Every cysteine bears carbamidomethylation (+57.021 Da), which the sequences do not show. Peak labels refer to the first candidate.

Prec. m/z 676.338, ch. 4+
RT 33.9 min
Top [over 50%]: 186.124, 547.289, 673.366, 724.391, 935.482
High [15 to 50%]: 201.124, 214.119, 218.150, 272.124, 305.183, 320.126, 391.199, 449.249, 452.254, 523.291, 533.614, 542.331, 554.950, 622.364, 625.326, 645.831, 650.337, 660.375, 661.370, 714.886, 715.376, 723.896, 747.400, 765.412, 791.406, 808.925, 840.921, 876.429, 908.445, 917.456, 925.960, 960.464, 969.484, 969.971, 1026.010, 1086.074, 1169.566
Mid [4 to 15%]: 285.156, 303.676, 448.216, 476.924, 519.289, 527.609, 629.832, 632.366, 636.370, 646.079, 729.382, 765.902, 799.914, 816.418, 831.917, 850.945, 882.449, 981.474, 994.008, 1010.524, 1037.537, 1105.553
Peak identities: none
Peptide: no peptide assigned

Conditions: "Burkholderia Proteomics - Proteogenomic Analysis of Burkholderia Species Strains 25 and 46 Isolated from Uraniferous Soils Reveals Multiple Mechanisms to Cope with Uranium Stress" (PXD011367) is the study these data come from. Sample origin: Burkholderia sp. H5.7(2011). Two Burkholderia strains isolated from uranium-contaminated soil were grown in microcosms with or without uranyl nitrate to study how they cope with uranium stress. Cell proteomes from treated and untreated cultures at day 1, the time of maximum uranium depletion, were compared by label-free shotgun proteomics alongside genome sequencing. Sample conditions: strain: SRS-46; genome: SAMN08567954; material: cells; treatment: untreated (no uranium); dose: 0 µM uranium; time: 1 day; medium: 4 M medium with 0.04% yeast extract. The peptides come from proteins digested with trypsin. Run on Q Exactive.